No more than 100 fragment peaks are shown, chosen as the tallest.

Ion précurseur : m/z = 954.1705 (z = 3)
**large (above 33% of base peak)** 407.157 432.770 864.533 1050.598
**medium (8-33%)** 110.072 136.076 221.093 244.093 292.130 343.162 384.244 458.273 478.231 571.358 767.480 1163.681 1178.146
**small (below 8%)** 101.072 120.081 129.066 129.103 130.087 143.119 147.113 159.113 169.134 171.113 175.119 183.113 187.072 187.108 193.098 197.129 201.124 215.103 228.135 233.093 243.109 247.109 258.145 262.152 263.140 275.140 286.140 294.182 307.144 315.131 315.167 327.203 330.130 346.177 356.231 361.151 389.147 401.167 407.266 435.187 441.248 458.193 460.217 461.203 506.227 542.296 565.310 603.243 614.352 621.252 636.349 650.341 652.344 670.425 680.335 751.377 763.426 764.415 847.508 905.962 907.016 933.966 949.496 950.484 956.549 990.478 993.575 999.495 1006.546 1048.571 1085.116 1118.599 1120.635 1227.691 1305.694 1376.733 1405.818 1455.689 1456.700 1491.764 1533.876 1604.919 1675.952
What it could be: {"YGADVDAGSIVHAAQK[+114.0429]LGEPPVLPVSR": "high, 99%"}
Calculated monoisotopic mass: 2859.4879 Da | Mass error: +0.6 ppm | Cleavages seen: 22 of 26 | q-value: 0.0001 | Protein match: Protein phosphatase 1 regulatory subunit 29 (ELFN2, Q5R3F8) | Position in protein: 443-469 | Order not fixed by the main ion series: Y1-G2, G8-I10, P24-V25
Fragment ions:
- immonium Q, 101.072
- immonium H, 110.072
- int. GA, 129.066
- immonium Y, 136.076
- int. LG-CO, 143.119
- int. VS-CO, 159.113
- int. PV-CO, 169.134
- int. LG, 171.113
- y1, 175.119
- int. SI-H2O, 183.113
- int. AD, 187.072
- int. VS, 187.108
- a2, 193.098
- int. PV, 197.129
- int. SI, 201.124
- int. DV, 215.103
- b2, 221.093
- int. GAD, 244.093
- int. GSI, 258.145
- y2, 262.152
- int. ADV, 286.140
- b3, 292.130
- int. PPV, 294.182
- y6-NH3²⁺, 327.203
- int. DVD, 330.130
- int. GADV, 343.162
- int. K[+114.0429]L, 356.231
- y7²⁺, 384.244
- b4-H2O, 389.147
- int. ADVD, 401.167
- b4, 407.157
- int. PPVL, 407.266
- y8²⁺, 432.770
- y4-NH3, 441.248
- y4, 458.273
- a5, 478.231
- b5, 506.227
- int. K[+114.0429]LGE, 542.296
- y5, 571.358
- b6-H2O, 603.243
- b6, 621.252
- y6, 670.425
- y7, 767.480
- y8-NH3, 847.508
- y8, 864.533
- b17²⁺, 905.962
- y16²⁺, 907.016
- y17²⁺, 956.549
- b19-NH3²⁺, 990.478
- y9, 993.575
- y10, 1050.598
- y20²⁺, 1085.116
- y21²⁺, 1120.635
- y11, 1163.681
- y22²⁺, 1178.146
- y23²⁺, 1227.691
- y12, 1405.818
- b15, 1455.689
- b15 isotope, 1456.700
- y13, 1533.876
- y14, 1604.919
- y15, 1675.952

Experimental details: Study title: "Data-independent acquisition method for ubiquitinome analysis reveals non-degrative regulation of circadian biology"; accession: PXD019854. Sampled organism(s): Homo sapiens. Sample conditions: strain: U2OS; material: cells; treatment: MG132 (proteasome inhibitor); dose: 10 µM; time: 4 h; medium: DMEM with 10% fetal bovine serum; extract: diGly (K-ε-GG) antibody enrichment; fraction: pool P1. Protease used: trypsin. Peptides were fragmented with HCD and the spectra were recorded on Q Exactive.